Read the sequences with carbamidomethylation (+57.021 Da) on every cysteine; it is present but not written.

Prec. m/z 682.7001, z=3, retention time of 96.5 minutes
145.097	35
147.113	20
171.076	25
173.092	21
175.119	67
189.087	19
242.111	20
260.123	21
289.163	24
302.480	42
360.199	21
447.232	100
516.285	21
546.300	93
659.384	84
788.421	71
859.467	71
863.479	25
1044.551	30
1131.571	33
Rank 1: TSALSSALALSGGAAEIVSAGGR
Conf.: secure
Modified residues: none; Elemental formula: C85H148N26O32; Precursor mass error: +1.5 ppm; Explained intensity: 81%; Observed mass: 2045.078 Da; Order not fixed by the main ion series: T1-S2, L4-L10, G12-A14
Fragment ions:
b2-H2O	171.076
y1	175.119
b2	189.087
b3-H2O	242.111
b3	260.123
y3	289.163
y4	360.199
y5	447.232
y6	546.300
y7	659.384
y8	788.421
y9	859.467
y12	1044.551
y13	1131.571

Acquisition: Source species: Microbacterium sp. Recorded for this sample: strain: HG3. The proteins were cleaved with trypsin. MS/MS acquired on Q Exactive HF.